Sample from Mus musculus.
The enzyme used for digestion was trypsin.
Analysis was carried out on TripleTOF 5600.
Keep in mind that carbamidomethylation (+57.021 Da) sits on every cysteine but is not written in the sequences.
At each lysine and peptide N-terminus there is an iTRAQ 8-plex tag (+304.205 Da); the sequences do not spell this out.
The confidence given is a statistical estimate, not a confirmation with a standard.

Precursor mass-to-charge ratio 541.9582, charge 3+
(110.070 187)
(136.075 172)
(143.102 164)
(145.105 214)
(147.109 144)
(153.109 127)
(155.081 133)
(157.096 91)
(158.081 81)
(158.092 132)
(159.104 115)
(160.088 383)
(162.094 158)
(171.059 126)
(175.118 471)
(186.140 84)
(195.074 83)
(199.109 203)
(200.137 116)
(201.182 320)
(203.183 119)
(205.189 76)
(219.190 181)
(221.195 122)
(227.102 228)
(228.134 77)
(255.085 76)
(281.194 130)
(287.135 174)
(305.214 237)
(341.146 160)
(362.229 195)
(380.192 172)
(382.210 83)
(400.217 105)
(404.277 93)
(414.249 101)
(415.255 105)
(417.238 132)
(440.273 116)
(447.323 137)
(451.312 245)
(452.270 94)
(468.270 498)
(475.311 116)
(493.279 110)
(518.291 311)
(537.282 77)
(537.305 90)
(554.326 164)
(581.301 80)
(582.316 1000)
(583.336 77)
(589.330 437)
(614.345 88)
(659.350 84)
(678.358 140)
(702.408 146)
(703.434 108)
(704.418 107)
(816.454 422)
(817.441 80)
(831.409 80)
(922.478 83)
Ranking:
- YNPENLATLER (0.99)
Mods: only the fixed ones
Molecular formula: C64[13C]7H114N19[15N]O23
Explained intensity: 41%
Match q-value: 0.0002
Peaks accounted for:
imm(Y): 136.075
y1-NH3: 158.092
y1: 175.118
y2-NH3: 287.135
internal-NPE: 341.146
y3-NH3: 400.217
y3: 417.238
a1: 440.273
b1: 468.270
y4: 518.291
a2: 554.326
b2: 582.316
y5: 589.330
y6: 702.408
y7: 816.454